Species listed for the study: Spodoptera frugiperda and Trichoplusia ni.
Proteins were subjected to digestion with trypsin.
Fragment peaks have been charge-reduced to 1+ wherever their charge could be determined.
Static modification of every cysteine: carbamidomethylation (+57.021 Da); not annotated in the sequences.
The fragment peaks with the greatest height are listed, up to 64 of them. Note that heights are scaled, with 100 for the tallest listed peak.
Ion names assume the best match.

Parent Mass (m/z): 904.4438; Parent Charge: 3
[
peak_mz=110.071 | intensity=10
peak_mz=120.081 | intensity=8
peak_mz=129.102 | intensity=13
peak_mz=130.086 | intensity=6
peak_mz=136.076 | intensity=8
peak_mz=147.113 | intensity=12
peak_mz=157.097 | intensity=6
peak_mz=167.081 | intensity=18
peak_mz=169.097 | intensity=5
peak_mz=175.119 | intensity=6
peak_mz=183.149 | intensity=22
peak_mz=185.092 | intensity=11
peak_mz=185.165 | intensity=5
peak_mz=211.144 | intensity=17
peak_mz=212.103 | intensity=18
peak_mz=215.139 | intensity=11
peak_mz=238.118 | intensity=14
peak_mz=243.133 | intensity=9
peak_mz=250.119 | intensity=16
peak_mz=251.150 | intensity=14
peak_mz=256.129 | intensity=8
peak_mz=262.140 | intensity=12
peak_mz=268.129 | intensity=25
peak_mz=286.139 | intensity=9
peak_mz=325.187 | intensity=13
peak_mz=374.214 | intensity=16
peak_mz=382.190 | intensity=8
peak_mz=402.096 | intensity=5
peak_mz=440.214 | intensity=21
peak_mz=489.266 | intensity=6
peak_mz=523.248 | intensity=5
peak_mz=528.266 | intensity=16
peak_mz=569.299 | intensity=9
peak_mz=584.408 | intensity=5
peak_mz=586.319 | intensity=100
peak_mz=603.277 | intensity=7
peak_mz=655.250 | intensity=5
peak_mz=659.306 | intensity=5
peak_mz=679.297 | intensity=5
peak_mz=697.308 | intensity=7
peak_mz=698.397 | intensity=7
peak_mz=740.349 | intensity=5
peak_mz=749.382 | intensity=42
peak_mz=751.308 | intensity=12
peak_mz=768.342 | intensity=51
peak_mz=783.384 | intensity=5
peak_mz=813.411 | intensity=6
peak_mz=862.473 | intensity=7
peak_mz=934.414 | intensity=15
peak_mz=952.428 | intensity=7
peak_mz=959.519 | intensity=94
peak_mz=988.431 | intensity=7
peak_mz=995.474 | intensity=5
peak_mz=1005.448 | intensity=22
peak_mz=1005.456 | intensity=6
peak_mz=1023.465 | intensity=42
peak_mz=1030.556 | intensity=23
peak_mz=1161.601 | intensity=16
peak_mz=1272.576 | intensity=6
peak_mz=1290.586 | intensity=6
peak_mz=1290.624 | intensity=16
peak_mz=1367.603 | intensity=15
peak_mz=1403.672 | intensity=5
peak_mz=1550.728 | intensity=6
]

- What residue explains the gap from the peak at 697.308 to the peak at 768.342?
  Difference 71.034, in line with alanine (A) (residue mass 71.037).

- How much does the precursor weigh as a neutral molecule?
  (m/z − 1.00728) × 3 = 2710.310 Da.

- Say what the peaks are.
  147.113 is y1 | 262.140 is y2 | 489.266 is y4 | 586.319 is y5 | 749.382 is y6 | 862.473 is y7 | 959.519 is y8 | 1030.556 is y9 | 1161.601 is y10 | 251.150 is b2 | 382.190 is b3 | 697.308 is b6 | 768.342 is b7 | 952.428 is b9 | 1023.465 is b10 | 1550.728 is b15 | 129.102 is y1-H2O | 130.086 is y1-NH3 | 679.297 is b6-H2O | 934.414 is b9-H2O | 1005.456 is b10-H2O | 1290.586 is b13-H2O | 1403.672 is b14-H2O | 740.349 is a7 | 995.474 is a10 | 157.097 is PS-CO internal | 167.081 is PS-H2O internal | 169.097 is AP internal | 183.149 is PI-CO internal | 185.092 is PS internal | 211.144 is PI internal | 212.103 is PN internal | 215.139 is TL internal | 238.118 is APS-H2O internal | 243.133 is LE internal | 256.129 is APS internal | 268.129 is PST-H2O internal | 286.139 is PST internal | 325.187 is PNI internal | 440.214 is PNID internal | 528.266 is PSTLE internal | 659.306 is PSTLEM internal | 110.071 is Imm-H | 136.076 is Imm-Y

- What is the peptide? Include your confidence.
  LHMNSNAPSAPSTLEMAPIYPNIDK
Confidence: 99%

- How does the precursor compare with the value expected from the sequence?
  Calc. m/z 904.4438, error 0.0 ppm.